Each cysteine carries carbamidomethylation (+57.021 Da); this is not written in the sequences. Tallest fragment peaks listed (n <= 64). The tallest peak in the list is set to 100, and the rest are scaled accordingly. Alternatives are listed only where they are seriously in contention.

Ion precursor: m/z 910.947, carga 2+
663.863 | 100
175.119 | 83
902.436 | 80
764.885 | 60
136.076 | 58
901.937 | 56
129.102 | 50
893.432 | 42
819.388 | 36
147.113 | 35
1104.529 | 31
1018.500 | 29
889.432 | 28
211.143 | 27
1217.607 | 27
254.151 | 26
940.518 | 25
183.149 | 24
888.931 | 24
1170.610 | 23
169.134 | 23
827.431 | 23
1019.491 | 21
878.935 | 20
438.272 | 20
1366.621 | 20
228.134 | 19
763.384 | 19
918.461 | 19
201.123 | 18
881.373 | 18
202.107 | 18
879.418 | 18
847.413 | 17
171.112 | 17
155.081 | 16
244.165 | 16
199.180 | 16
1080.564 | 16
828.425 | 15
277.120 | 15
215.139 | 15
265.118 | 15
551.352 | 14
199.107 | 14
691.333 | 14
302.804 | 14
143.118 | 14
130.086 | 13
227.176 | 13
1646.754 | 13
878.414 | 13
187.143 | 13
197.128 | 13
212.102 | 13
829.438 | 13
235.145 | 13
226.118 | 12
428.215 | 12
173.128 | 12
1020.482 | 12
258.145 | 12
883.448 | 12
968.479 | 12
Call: YESDRTELGFTSFIR
Certainty: 0.90
Calculated mass: 1819.8741 Da
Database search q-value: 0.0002
Organism: Mus musculus
Observed mass: 1819.879 Da
Matched peaks:
ion	m/z
imm. Y	136.076
y1	175.119
a2	265.118
y11(2+)	663.863
y13(2+)	764.885
y7	827.431
b7	881.373
precursor-H2O(2+)	901.937
precursor-NH3(2+)	902.436
y8	940.518
y10	1170.610
b14	1646.754

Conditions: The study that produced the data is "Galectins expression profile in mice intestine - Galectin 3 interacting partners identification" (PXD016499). Taxonomy: Mus musculus. Sample conditions: strain: C57BL/6; material: jejunum enterocytes. Proteolytic enzyme: trypsin. Which fragmentation method? HCD.